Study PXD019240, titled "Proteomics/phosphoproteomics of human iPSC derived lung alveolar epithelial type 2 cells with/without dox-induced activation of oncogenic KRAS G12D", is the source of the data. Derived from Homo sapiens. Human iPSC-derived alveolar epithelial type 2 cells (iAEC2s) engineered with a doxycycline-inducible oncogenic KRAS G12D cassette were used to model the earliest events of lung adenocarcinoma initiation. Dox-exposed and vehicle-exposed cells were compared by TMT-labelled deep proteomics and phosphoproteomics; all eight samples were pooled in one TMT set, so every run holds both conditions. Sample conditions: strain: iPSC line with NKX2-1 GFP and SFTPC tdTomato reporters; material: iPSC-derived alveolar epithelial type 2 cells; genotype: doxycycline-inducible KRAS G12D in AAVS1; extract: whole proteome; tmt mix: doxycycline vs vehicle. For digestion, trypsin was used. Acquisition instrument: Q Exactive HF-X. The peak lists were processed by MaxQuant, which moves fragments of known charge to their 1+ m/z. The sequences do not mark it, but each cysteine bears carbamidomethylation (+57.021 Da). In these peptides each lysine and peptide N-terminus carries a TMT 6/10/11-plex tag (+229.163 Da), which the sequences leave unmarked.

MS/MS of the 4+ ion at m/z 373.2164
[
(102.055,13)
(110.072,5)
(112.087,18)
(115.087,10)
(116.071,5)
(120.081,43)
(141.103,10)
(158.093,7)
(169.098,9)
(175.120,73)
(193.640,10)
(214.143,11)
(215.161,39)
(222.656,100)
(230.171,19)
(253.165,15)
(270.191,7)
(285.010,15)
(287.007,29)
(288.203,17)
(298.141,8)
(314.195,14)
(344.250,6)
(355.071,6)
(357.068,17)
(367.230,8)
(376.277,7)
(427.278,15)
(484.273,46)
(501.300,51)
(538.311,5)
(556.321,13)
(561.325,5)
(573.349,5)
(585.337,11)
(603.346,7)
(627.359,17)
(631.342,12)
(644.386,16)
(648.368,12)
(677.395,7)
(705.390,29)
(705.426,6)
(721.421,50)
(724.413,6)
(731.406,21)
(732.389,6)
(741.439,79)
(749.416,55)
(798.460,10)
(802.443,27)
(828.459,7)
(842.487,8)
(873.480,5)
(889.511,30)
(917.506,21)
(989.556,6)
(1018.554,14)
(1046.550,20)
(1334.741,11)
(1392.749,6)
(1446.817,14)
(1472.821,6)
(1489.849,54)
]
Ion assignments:
- 102.055: E immonium
- 112.087: R-NH3 immonium
- 120.081: F immonium
- 141.103: int. PA-CO
- 158.093: y1-NH3
- 169.098: int. PA
- 175.120: y1
- 193.640: b1^2
- 214.143: y3-NH3^2
- 222.656: y3^2
- 230.171: cleaved tag
- 270.191: int. LR
- 298.141: int. PAE
- 314.195: y2-NH3
- 427.278: y3-NH3
- 484.273: b2-NH3
- 501.300: b2
- 556.321: y4-NH3
- 573.349: y4
- 627.359: y5-NH3
- 631.342: b3-NH3
- 644.386: y5
- 648.368: b3
- 721.421: a4
- 724.413: y6-NH3
- 731.406: b4-H2O
- 732.389: b4-NH3
- 741.439: y6
- 749.416: b4
- 828.459: b5-H2O
- 842.487: y7
- 889.511: a6
- 917.506: b6
- 989.556: y8
- 1018.554: a7
- 1046.550: b7
- 1489.849: precursor
Candidate sequences:
* RDFTPAELRR, 99%
Mods: only the fixed ones
Chemical formula: C62[13C]4H109N20[15N]O18
Explained intensity: 73%
Bond coverage: 8 of 9
Taxon: Homo sapiens
Precursor neutral mass: 1488.836 Da